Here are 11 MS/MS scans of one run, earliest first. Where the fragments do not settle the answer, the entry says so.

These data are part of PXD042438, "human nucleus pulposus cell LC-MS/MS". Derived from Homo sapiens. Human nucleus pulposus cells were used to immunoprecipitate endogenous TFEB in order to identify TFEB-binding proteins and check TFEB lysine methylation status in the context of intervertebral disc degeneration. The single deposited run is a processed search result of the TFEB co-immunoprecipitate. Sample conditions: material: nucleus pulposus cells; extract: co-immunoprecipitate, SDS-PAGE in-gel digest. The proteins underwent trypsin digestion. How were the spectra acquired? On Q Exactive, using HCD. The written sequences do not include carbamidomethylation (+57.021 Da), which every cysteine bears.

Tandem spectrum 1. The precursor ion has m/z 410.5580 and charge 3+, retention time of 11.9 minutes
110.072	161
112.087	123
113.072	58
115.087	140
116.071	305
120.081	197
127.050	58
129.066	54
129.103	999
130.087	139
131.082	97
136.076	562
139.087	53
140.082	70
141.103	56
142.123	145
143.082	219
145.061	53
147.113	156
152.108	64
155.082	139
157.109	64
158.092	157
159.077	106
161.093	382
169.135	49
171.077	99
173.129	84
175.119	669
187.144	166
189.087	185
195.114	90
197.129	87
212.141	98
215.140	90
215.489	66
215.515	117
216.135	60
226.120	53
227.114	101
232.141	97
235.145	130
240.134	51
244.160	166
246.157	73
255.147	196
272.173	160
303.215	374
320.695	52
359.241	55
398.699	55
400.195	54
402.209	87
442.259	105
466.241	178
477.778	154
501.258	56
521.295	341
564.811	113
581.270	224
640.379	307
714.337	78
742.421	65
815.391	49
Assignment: TSSASRPASLPR
Match confidence: 99%
Chemical formula: C50H88N18O18 | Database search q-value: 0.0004 | Stretches of unproven order: S5-R6, P7-L10
Marked peaks: 175.12 y1, 272.17 y2, 640.38 y6, 320.70 y6++, 442.26 y8++, 477.78 y9++, 521.30 y10++, 564.81 y11++, 189.09 b2, 157.11 y1-H2O, 158.09 y1-NH3, 255.15 y2-NH3, 171.08 b2-H2O, 161.09 a2, 402.21 internal-SASR, 112.09 imm. R-NH3

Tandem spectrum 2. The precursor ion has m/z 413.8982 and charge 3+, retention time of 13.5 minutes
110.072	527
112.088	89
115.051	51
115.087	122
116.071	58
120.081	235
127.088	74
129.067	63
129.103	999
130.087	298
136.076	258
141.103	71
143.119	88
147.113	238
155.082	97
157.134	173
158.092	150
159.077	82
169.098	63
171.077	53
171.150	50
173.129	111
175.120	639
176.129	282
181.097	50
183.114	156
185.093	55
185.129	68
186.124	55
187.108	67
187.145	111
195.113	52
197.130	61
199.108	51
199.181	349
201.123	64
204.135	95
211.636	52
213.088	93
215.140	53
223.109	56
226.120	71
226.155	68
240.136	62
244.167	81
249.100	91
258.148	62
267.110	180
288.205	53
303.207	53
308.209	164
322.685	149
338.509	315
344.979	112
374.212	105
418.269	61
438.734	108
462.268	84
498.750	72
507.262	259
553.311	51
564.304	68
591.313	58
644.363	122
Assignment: LIHERESSIR
Match confidence: 99%
Chemical formula: C52H90N18O17 | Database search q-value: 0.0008 | Stretches of unproven order: none
Marked peaks: 175.12 y1, 288.21 y2, 462.27 y4, 591.31 y5, 374.21 y6++, 438.73 y7++, 507.26 y8++, 338.51 y8+++, 158.09 y1-NH3, 498.75 y8-NH3++, 199.18 a2, 110.07 imm. H, 112.09 imm. R-NH3

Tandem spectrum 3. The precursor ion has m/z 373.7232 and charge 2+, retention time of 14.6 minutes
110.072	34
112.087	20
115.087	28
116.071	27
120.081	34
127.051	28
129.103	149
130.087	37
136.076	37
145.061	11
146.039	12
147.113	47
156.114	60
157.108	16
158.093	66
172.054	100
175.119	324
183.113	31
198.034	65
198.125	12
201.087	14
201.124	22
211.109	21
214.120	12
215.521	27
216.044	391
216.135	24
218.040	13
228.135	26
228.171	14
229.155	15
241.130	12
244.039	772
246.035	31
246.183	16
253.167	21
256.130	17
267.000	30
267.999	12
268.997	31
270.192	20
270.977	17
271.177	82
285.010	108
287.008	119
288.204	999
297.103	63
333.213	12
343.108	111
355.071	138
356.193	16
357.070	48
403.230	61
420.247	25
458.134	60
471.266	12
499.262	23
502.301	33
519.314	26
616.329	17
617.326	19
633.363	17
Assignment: INVSVSK
Match confidence: 90%
Chemical formula: C32H59N9O11 | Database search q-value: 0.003 | Stretches of unproven order: V5-S6
Marked peaks: 147.11 y1, 333.21 y3, 420.25 y4, 519.31 y5, 633.36 y6, 228.14 b2, 129.10 y1-H2O, 130.09 y1-NH3, 216.14 y2-H2O, 616.33 y6-NH3, 211.11 b2-NH3

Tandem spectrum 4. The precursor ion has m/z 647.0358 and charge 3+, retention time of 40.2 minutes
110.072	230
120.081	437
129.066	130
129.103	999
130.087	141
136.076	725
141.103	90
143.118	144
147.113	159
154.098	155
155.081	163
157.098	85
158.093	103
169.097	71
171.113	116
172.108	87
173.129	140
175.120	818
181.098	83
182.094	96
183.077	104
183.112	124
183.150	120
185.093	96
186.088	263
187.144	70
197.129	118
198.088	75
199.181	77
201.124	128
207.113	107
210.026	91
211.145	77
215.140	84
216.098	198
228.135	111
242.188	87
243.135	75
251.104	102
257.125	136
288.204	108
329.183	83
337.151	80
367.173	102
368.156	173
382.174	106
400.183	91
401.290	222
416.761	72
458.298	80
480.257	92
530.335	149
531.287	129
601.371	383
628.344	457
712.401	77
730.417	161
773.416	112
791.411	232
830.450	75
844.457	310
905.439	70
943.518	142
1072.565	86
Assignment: QAGQIKKLEVNEAELLR
Match confidence: 99%
Chemical formula: C84H147N25O27 | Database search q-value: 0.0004 | Stretches of unproven order: Q1-G3, Q4-L8
Marked peaks: 175.12 y1, 288.20 y2, 401.29 y3, 530.34 y4, 601.37 y5, 730.42 y6, 844.46 y7, 943.52 y8, 1072.57 y9, 257.13 b3, 158.09 y1-NH3, 712.40 y6-H2O, 182.09 b2-H2O, 183.08 b2-NH3, 367.17 b4-H2O, 368.16 b4-NH3, 480.26 b5-H2O, 172.11 a2

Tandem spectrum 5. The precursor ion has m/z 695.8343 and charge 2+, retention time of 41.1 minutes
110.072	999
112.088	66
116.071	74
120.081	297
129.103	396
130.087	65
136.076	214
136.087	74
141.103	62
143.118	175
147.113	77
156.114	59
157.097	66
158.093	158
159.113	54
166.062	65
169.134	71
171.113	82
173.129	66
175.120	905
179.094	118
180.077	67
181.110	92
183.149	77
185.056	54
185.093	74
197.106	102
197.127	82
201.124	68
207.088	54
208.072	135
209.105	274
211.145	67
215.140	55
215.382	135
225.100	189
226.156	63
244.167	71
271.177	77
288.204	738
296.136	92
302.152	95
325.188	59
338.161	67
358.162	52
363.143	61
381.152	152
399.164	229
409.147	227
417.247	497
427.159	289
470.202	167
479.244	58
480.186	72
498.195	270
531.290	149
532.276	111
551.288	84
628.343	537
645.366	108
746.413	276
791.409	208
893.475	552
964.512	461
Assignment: DSSHAFTLDELR
Match confidence: 99%
Chemical formula: C59H91N17O22 | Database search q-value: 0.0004 | Stretches of unproven order: D1-S3, T7-L8
Marked peaks: 175.12 y1, 288.20 y2, 417.25 y3, 532.28 y4, 746.41 y6, 893.48 y7, 964.51 y8, 551.29 y9++, 427.16 b4, 498.20 b5, 158.09 y1-NH3, 271.18 y2-NH3, 185.06 b2-H2O, 409.15 b4-H2O, 480.19 b5-H2O, 399.16 a4, 470.20 a5, 181.11 internal-HA-CO, 197.11 internal-SH-CO, 207.09 internal-SH-H2O, 209.11 internal-HA, 215.14 internal-TL, 225.10 internal-SH, 296.14 internal-SHA, 358.16 internal-LDE, 110.07 imm. H, 112.09 imm. R-NH3, 120.08 imm. F

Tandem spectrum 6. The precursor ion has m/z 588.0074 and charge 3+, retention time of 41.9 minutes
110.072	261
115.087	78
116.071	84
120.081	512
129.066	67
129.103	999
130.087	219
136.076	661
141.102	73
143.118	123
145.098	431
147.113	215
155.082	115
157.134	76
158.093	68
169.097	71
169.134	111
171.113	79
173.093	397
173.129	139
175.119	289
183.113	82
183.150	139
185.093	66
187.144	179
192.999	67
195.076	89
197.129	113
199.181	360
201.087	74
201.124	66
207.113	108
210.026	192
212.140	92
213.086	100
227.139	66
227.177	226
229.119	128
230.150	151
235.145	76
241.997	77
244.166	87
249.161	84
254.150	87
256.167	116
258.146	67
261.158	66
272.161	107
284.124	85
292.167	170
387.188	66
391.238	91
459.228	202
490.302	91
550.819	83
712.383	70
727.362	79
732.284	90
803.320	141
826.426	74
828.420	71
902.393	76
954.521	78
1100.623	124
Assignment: TAVYKVPPFTFHVKK
Match confidence: 90%
Chemical formula: C87H132N20O19 | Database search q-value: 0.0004 | Stretches of unproven order: T1-A2, Y4-V6, P7-F11, H12-K14
Marked peaks: 147.11 y1, 256.17 y4++, 1100.62 y9, 550.82 y9++, 173.09 b2, 272.16 b3, 129.10 y1-H2O, 130.09 y1-NH3, 155.08 b2-H2O, 254.15 b3-H2O, 145.10 a2, 244.17 a3, 391.24 internal-VYK, 490.30 internal-VYKV, 727.36 internal-PPFTFH, 110.07 imm. H, 120.08 imm. F, 136.08 imm. Y

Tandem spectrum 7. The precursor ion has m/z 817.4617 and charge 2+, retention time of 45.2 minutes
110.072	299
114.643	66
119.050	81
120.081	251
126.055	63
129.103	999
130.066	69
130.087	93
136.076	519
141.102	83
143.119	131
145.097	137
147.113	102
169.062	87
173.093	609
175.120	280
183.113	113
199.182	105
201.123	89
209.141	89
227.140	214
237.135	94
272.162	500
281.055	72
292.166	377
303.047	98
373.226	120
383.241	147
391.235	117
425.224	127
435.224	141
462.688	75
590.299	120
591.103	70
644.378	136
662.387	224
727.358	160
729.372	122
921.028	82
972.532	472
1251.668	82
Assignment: TAVYKVPPFTFHVK
Match confidence: 90%
Chemical formula: C81H120N18O18 | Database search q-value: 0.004 | Stretches of unproven order: T1-A2, K5-V6, P7-F11, H12-V13
Marked peaks: 147.11 y1, 383.24 y3, 972.53 y8, 173.09 b2, 272.16 b3, 435.22 b4, 662.39 b6, 1251.67 b11, 129.10 y1-H2O, 130.09 y1-NH3, 644.38 b6-H2O, 145.10 a2, 209.14 internal-HV-CO, 237.14 internal-HV, 292.17 internal-YK, 391.24 internal-VYK, 590.30 internal-PPFTF, 727.36 internal-PPFTFH, 729.37 internal-PFTFHV, 110.07 imm. H, 120.08 imm. F, 136.08 imm. Y

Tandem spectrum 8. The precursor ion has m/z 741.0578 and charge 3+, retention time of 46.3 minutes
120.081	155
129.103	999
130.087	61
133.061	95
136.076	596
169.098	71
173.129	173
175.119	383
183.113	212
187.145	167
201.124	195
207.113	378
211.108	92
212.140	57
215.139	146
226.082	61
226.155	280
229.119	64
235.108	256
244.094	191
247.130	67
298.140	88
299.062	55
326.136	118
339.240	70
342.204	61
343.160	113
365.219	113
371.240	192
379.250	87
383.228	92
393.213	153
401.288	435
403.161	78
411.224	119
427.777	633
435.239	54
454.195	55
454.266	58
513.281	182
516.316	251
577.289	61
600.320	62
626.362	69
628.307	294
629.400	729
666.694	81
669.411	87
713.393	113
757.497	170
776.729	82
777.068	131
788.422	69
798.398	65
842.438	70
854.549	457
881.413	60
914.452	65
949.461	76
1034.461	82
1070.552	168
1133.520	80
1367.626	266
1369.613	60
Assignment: AYVFERDQSVGDPKIDLIR
Match confidence: 90%
Chemical formula: C99H157N27O31 | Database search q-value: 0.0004 | Stretches of unproven order: A1-Y2, V3-D7, Q8-D12
Marked peaks: 175.12 y1, 401.29 y3, 516.32 y4, 629.40 y5, 757.50 y6, 379.25 y6++, 854.55 y7, 427.78 y7++, 235.11 b2, 881.41 b7, 1367.63 b12, 207.11 a2, 201.12 internal-ID-CO, 226.16 internal-PK, 229.12 internal-ID, 244.09 internal-DQ, 339.24 internal-PKI, 342.20 internal-IDL, 454.27 internal-DPKI, 120.08 imm. F, 136.08 imm. Y

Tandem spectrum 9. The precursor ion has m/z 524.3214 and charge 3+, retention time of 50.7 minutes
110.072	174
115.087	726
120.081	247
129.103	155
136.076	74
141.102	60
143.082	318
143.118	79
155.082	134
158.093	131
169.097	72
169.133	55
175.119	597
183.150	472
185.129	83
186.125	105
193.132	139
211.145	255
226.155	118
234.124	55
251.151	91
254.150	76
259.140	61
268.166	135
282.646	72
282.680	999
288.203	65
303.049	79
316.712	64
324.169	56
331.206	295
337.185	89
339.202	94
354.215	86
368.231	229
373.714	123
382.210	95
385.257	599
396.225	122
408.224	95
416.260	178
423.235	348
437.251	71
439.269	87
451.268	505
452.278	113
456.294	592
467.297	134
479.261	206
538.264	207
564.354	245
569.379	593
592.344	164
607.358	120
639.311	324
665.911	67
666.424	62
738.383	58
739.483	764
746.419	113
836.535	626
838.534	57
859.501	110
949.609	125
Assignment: VKFCLLGALLAPIR
Match confidence: 90%
Chemical formula: C74H127N19O16S | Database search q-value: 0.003 | Stretches of unproven order: V1-L9
Marked peaks: 175.12 y1, 288.20 y2, 385.26 y3, 193.13 y3++, 456.29 y4, 569.38 y5, 158.09 y1-NH3, 368.23 y3-NH3, 439.27 y4-NH3, 211.15 b2-NH3, 120.08 imm. F
Further peaks fit a co-eluting peptide: VSHLLGINVTDFTR/3 at m/z 524.62, with 324.17 b3, 423.24 y3, 437.25 b4, 538.26 y4, 607.36 b6, 639.31 y5, 738.38 y6

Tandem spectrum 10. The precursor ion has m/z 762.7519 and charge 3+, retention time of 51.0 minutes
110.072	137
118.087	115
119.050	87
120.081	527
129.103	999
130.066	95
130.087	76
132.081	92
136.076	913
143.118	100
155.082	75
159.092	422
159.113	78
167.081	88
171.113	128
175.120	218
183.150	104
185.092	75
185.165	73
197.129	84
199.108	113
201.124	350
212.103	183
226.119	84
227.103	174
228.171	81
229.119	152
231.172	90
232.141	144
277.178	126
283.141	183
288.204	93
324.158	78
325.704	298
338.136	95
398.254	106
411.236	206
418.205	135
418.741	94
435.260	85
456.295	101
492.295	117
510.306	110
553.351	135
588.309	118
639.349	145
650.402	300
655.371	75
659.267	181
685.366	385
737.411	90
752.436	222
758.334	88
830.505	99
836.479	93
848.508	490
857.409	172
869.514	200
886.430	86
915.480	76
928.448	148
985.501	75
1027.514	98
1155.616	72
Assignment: RQLPQNVLDTSWPTPPPALR
Match confidence: 90%
Chemical formula: C103H164N30O29 | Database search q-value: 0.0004 | Stretches of unproven order: R1-L3, P4-N6, L8-W12, P13-T14, P17-A18
Marked peaks: 175.12 y1, 288.20 y2, 456.30 y4, 553.35 y5, 277.18 y5++, 650.40 y6, 325.70 y6++, 848.51 y8, 398.25 b3, 737.41 b6, 836.48 b7, 418.74 b7++, 159.09 imm. W

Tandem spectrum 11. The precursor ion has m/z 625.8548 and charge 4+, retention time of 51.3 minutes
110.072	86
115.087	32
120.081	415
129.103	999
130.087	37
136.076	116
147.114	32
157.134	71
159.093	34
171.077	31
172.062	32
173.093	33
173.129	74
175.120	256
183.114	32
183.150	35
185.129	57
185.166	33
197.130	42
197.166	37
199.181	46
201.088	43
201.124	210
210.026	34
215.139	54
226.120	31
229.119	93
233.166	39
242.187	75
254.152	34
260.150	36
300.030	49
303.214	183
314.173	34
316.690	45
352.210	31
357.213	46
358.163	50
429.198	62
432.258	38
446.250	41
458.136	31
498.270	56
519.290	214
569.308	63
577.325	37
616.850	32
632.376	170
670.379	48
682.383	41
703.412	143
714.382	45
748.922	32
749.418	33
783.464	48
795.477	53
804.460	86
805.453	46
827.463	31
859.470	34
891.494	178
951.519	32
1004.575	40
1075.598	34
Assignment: EIGLVSACGIIVGNIIGSGIFVSPK
Match confidence: 65%
Next best: none of these - 35%
Marked peaks: 147.11 y1, 577.33 y5, 891.49 y9, 446.25 y9++, 1004.58 y10, 951.52 y19++, 670.38 b7, 129.10 y1-H2O, 130.09 y1-NH3, 314.17 y3-NH3, 215.14 a2, 120.08 imm. F